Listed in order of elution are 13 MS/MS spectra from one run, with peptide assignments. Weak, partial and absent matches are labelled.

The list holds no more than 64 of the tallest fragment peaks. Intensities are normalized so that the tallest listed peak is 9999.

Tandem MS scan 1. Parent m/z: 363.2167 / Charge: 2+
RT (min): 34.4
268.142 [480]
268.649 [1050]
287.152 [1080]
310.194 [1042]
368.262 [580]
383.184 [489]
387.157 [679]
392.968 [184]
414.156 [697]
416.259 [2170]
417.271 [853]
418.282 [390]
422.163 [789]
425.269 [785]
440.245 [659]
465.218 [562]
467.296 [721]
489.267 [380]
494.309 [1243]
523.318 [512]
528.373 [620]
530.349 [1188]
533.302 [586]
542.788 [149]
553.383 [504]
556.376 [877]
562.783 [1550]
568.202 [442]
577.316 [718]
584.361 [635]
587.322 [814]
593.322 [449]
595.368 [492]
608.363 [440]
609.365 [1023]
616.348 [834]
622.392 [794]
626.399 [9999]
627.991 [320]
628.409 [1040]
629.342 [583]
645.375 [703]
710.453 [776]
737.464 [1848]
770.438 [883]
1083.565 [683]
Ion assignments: no assignments
Ranking: unknown

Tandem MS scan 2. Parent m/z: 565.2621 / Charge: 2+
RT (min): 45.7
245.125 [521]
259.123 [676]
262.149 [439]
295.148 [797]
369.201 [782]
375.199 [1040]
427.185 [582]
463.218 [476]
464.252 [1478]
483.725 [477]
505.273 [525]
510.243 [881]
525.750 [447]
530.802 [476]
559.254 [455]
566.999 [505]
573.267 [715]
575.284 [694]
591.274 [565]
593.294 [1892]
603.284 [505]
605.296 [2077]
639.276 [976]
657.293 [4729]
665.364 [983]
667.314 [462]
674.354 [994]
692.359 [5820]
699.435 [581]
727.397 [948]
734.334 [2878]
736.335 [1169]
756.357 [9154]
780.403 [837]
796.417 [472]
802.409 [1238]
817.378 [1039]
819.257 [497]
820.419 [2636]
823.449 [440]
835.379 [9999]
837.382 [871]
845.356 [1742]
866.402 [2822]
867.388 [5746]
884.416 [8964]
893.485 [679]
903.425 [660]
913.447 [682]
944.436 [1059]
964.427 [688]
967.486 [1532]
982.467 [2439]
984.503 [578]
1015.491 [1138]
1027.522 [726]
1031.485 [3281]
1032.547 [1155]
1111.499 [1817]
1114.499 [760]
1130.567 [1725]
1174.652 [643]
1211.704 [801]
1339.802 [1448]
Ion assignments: y2-NH3 = 245.13, y2 = 262.15, b2 = 295.15, y5 = 605.30, y6 = 734.33, y7-H2O = 817.38, y7 = 835.38, y8-H2O = 964.43, y8 = 982.47
Ranking:
1. FFTEEVDSR - 90%
Molecular formula: C50H72N12O18
Explained intensity: 20%

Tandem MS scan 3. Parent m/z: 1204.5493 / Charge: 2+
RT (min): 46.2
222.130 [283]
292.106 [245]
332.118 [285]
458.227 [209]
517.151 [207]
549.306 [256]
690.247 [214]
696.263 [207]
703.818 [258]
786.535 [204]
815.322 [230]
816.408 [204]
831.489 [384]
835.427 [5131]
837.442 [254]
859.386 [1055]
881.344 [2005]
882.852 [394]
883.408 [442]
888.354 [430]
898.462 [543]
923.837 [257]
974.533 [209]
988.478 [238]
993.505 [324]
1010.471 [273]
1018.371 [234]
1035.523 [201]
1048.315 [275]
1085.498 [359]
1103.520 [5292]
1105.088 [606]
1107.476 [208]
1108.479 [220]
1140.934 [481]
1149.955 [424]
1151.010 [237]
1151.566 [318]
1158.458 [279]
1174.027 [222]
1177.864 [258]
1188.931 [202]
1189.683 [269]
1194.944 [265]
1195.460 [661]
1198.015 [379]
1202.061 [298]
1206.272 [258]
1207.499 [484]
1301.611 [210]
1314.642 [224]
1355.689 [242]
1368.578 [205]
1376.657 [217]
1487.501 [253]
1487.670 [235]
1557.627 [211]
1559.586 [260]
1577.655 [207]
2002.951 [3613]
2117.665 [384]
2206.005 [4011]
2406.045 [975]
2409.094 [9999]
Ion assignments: no assignments
Ranking: no peptide assigned

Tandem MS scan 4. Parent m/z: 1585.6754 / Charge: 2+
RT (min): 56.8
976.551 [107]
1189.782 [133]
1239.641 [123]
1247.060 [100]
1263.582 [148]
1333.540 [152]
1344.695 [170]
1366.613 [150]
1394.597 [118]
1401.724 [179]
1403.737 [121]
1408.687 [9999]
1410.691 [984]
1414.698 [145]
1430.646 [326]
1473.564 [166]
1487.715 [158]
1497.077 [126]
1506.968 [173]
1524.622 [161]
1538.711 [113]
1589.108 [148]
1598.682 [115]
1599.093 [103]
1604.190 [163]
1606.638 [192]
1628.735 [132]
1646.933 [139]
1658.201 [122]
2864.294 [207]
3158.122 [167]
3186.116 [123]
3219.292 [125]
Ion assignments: no assignments
Ranking: unknown

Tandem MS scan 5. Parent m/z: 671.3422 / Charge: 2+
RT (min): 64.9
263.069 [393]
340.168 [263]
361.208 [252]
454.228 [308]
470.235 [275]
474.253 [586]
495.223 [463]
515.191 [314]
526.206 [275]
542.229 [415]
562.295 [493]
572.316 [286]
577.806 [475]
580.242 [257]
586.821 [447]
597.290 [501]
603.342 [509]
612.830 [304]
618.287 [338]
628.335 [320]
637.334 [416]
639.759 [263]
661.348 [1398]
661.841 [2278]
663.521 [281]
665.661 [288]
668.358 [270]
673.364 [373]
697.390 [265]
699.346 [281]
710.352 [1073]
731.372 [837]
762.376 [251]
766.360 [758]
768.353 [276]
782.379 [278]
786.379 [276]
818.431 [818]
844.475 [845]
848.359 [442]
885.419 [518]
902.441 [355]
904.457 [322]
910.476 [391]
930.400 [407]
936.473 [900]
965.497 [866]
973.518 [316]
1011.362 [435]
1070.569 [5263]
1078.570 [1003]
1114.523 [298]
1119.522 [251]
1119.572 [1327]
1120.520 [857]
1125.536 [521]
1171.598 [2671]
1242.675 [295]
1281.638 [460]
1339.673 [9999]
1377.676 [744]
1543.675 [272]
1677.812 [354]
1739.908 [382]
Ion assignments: no assignments
Ranking: unidentified

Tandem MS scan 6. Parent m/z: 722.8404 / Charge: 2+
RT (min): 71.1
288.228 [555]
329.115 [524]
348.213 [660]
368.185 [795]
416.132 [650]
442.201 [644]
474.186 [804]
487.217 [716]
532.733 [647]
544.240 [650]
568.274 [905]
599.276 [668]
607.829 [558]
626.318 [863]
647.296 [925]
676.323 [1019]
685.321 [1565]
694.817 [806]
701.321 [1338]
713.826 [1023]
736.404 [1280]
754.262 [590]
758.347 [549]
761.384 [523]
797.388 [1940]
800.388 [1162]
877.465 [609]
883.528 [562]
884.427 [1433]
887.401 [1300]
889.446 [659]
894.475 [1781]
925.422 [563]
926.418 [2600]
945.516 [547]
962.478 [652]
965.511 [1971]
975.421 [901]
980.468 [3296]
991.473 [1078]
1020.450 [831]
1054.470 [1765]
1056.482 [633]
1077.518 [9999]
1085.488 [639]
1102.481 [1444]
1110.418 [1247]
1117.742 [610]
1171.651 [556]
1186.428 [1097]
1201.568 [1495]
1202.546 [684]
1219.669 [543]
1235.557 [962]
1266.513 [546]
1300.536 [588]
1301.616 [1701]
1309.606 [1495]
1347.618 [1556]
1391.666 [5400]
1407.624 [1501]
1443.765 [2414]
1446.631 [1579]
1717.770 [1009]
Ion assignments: no assignments
Ranking: no reliable match

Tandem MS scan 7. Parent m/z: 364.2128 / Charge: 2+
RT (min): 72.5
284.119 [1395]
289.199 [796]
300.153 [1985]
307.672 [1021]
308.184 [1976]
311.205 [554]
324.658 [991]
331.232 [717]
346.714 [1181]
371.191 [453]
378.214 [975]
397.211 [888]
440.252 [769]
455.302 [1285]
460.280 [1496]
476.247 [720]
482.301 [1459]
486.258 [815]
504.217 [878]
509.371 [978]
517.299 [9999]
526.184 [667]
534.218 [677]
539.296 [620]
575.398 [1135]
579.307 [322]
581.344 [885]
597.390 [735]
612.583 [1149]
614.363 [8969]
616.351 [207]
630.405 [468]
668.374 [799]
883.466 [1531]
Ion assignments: no assignments
Ranking: no peptide assigned

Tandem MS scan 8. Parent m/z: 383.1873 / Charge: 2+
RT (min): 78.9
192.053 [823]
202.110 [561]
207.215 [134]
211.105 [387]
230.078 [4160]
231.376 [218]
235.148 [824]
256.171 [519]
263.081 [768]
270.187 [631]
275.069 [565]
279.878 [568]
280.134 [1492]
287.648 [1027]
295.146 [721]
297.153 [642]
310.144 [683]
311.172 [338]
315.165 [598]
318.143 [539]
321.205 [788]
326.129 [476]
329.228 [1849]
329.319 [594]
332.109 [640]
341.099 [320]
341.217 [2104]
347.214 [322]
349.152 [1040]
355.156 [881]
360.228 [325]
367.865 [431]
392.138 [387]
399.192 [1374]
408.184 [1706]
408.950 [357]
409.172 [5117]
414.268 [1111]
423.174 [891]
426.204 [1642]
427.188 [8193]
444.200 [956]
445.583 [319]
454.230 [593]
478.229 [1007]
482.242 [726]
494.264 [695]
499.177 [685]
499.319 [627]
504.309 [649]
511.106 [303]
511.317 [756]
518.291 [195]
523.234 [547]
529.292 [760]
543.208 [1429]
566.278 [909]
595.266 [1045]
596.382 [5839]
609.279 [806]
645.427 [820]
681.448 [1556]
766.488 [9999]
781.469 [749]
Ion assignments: no assignments
Ranking: unidentified

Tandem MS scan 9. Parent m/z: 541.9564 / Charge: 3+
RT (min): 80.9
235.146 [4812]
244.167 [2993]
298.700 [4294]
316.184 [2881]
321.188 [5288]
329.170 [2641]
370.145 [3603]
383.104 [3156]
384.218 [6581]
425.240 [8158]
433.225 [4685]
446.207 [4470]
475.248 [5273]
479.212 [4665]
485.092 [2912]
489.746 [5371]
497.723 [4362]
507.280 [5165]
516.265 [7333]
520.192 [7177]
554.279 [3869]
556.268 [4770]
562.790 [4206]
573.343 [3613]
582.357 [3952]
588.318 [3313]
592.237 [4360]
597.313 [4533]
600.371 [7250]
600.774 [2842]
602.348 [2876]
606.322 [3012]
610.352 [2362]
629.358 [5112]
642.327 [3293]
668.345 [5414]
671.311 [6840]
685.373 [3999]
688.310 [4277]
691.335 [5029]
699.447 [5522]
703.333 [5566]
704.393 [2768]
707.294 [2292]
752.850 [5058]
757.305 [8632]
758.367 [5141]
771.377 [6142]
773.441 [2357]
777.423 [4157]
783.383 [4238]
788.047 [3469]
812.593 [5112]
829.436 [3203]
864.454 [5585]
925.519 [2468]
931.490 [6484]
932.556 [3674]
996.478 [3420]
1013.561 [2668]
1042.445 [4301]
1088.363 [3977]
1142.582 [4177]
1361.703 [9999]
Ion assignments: no assignments
Ranking: no confident match

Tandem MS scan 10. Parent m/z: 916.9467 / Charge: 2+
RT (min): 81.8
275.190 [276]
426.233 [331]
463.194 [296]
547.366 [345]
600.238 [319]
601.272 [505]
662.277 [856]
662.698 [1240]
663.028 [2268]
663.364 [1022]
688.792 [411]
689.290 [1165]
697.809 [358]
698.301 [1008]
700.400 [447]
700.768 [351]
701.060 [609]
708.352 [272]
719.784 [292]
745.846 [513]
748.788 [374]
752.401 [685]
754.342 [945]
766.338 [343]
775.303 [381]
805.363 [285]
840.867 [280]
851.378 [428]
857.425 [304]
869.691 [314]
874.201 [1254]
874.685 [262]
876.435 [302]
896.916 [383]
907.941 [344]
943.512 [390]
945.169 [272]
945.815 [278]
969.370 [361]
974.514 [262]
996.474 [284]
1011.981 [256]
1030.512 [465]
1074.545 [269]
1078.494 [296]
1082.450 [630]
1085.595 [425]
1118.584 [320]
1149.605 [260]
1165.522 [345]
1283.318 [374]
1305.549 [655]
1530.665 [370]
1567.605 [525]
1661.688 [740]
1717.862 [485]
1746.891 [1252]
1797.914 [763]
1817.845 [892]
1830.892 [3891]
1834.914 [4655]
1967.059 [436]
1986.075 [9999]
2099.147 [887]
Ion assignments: b9 = 754.34, precursor-H2O++ = 907.94, y20 = 1717.86
Ranking:
1. DAAAGPDVGAAGDAPAPAPNK - 50%
2. DQMAATEQDKTPLQQK selected as M+1 - 15%
The fragments do not clearly separate these candidates.

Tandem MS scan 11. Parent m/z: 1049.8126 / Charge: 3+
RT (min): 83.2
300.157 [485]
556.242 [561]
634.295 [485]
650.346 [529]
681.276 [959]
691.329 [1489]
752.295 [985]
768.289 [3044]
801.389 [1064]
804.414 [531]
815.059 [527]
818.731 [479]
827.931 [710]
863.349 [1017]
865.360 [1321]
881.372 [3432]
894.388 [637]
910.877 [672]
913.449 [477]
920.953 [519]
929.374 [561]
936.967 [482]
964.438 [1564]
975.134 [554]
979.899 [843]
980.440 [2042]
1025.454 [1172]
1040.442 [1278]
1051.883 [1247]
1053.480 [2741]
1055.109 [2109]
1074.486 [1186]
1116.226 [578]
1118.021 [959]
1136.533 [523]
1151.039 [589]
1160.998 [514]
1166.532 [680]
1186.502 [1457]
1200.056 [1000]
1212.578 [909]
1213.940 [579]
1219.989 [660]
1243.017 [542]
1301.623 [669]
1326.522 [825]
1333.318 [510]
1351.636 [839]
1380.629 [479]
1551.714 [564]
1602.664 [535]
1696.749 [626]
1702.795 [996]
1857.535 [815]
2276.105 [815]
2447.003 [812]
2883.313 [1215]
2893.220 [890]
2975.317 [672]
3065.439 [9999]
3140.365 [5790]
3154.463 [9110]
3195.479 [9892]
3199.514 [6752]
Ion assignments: no assignments
Ranking: unknown

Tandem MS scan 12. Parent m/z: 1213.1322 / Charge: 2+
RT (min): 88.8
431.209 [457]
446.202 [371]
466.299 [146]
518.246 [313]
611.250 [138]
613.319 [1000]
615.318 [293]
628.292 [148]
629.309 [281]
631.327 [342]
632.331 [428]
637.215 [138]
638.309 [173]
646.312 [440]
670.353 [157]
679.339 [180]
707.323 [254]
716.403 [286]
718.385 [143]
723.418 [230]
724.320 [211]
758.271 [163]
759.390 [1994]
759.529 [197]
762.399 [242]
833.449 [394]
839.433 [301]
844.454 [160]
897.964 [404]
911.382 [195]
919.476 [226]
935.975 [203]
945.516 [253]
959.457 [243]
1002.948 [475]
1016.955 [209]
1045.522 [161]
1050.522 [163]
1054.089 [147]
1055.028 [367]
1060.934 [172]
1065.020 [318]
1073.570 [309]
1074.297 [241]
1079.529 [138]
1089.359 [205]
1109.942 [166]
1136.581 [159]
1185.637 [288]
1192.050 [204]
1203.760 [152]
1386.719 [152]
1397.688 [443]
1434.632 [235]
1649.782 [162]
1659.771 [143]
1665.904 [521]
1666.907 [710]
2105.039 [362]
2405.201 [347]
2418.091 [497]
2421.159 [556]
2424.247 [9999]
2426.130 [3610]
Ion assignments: b4 = 431.21, b5 = 518.25, b6-H2O = 613.32, b6 = 631.33, b6 M+1 = 632.33, y7 = 716.40, b7 = 759.39, y16++ = 833.45, y8 = 844.45, y18-NH3++ = 945.52, y20++ = 1054.09, y11 = 1185.64, y16 = 1665.90, y16 M+1 = 1666.91
Ranking:
1. TTDISIQPPSAQLEVQAGQVDVK selected as M+1 - 90%
Molecular formula: C104H174N28O38
Explained intensity: 22%

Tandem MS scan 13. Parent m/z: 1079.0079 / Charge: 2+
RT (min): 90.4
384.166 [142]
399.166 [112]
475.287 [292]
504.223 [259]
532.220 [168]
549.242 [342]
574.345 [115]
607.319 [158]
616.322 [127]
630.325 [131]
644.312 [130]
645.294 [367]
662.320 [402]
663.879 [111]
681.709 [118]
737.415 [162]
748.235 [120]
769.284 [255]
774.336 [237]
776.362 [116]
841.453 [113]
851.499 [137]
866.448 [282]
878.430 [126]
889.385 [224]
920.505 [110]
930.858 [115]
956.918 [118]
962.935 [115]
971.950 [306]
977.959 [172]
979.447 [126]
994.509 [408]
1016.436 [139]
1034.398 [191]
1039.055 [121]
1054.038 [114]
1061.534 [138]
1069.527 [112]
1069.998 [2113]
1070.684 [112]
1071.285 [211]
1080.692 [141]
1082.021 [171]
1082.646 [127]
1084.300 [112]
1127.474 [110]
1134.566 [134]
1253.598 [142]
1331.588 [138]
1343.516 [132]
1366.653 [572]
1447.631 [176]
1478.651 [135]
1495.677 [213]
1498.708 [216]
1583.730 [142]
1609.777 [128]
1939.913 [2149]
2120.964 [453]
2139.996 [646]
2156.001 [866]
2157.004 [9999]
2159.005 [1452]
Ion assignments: no assignments
Ranking: none found

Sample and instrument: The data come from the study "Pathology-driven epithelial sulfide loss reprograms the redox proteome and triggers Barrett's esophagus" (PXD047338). Taxon: Homo sapiens. The sample: material: esophageal biopsy. Digestion was done with trypsin. Data acquired on timsTOF Pro 2.